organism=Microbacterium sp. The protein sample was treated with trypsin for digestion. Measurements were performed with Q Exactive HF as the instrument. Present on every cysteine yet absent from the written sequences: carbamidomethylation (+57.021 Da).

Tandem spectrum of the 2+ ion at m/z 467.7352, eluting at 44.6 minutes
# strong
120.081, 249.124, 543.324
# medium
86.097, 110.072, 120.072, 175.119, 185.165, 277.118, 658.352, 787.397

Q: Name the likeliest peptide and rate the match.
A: FEDPASIR
ID confidence: 99%
Other possibilities: none close

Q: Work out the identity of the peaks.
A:
- 86.097: immonium L/I
- 120.081: immonium F
- 175.119: y1
- 249.124: a2
- 277.118: b2
- 543.324: y5
- 658.352: y6
- 787.397: y7

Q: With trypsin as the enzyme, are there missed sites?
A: No missed cleavages.

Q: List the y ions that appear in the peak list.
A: y1, y5, y6 and y7.

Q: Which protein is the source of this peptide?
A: UDP-N-acetylmuramoyl-L-alanyl-D-glutamate--2, 6-diaminopimelate ligase (NMQ05_10660, A0ACD4B1X1, Microbacterium maritypicum), residues 444 to 451 (shared; other genes: 1).

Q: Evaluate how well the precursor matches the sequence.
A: With a calculated m/z of 467.7351, the error comes to +0.3 ppm.